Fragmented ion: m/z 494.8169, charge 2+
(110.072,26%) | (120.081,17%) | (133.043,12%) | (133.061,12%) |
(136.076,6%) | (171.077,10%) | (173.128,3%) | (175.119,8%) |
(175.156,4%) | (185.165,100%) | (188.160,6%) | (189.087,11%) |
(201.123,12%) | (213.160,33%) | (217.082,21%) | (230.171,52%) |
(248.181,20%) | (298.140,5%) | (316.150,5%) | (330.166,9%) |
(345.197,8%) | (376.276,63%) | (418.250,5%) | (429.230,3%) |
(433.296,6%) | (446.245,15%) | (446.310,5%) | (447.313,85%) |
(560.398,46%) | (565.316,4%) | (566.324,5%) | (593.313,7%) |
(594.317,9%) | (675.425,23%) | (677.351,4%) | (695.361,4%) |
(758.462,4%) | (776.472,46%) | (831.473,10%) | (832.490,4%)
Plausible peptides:
* LVTDLAK(tmt), probability 99%
Chemical formula: C42[13C]4H82N9[15N]O13; Bonds covered: 5 of 6; Measured neutral mass: 987.619 Da; Residues whose order the peaks leave open: L1-V2
Fragment ions: 173.128 (internal-VT-CO), 185.165 (a2), 189.087 (internal-TD-CO), 201.123 (internal-VT), 213.160 (b2), 217.082 (internal-TD), 230.171 (tag ion), 298.140 (internal-VTD-H2O), 316.150 (internal-VTD), 330.166 (internal-TDL), 376.276 (y1), 447.313 (y2), 560.398 (y3), 675.425 (y4), 758.462 (y5-H2O), 776.472 (y5)

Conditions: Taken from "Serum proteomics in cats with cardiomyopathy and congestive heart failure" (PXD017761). The origin of the sample is Felis catus. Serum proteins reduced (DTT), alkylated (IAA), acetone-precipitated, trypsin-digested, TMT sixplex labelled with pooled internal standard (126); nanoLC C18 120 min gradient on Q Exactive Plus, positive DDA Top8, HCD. Recorded for this sample: material: serum. The protease used was trypsin.